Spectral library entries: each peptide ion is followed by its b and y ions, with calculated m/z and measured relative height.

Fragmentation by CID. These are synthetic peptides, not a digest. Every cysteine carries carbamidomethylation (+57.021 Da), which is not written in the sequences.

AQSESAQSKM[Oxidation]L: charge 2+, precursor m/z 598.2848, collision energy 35
[200.1030,17.3] [b2]
[279.1373,25.9] [y2]
[287.1350,6.2] [b3]
[407.2323,13.6] [y3]
[416.1776,7.4] [b4]
[459.2198,3.7] [b9++]
[494.2643,40.7] [y4]
[498.7370,9.9] [y9++]
[503.2096,6.2] [b5]
[532.7375,66.7] [b10++]
[562.7662,9.9] [y10++]
[574.2467,8.6] [b6]
[622.3229,16.1] [y5]
[693.3600,14.8] [y6]
[702.3053,19.8] [b7]
[780.3920,35.8] [y7]
[789.3373,14.8] [b8]
[909.4346,14.8] [y8]
[917.4323,69.1] [b9]
[996.4666,100.0] [y9]
[1064.4677,1.2] [b10]

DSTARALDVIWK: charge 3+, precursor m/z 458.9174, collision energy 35
[203.0663,9.5] [b2]
[358.1903,9.5] [b7++]
[446.2762,9.5] [y3]
[536.3191,28.6] [y9++]
[545.3446,4.8] [y4]
[586.8430,100.0] [y10++]
[660.3715,23.8] [y5]

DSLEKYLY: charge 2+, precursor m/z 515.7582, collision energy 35
[182.0812,52.0] [y1]
[203.0663,5.0] [b2]
[287.1476,3.0] [b5++]
[295.1652,14.0] [y2]
[316.1503,10.0] [b3]
[414.7287,16.0] [y6++]
[425.2213,18.0] [b7++]
[445.1929,8.0] [b4]
[458.2286,4.0] [y3]
[573.2878,3.0] [b5]
[586.3235,10.0] [y4]
[715.3661,30.0] [y5]
[736.3512,19.0] [b6]
[828.4502,17.0] [y6]
[849.4352,100.0] [b7]

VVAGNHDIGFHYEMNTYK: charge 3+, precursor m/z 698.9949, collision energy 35
[525.2667,1.0] [y4]
[543.2397,9.0] [y8++]
[574.2858,8.0] [b11++]
[578.3045,1.0] [b6]
[616.7739,2.0] [y9++]
[645.2846,4.0] [y10++]
[655.8174,3.0] [b12++]
[656.3073,4.0] [y5]
[693.3315,4.0] [b7]
[720.3387,2.0] [b13++]
[759.3401,4.0] [y12++]
[785.3498,7.0] [y6]
[806.4155,1.0] [b8]
[827.8696,8.0] [y13++]
[842.8805,2.0] [b15++]
[884.8911,7.0] [y14++]
[893.4043,3.0] [b16++]
[913.4017,14.0] [y15++]
[948.9203,100.0] [y16++]
[974.9360,2.0] [b17++]
[998.4545,3.0] [y17++]
[1010.5054,4.0] [b10]
[1085.4720,2.0] [y8]
[1289.5619,1.0] [y10]

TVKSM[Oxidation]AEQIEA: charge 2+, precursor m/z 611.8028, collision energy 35
[201.1234,16.0] [b2]
[219.0975,7.0] [y2]
[329.2183,4.0] [b3]
[332.1816,6.0] [y3]
[446.2157,2.0] [b8++]
[460.2402,8.0] [y4]
[502.7577,19.0] [b9++]
[511.7448,3.0] [y9++]
[563.2858,11.0] [b5]
[567.2790,100.0] [b10++]
[589.2828,8.0] [y5]
[634.3229,7.0] [b6]
[660.3199,3.0] [y6]
[763.3655,11.0] [b7]
[807.3553,2.0] [y7]
[891.4241,17.0] [b8]
[894.3873,10.0] [y8]
[1004.5081,39.0] [b9]
[1022.4823,16.0] [y9]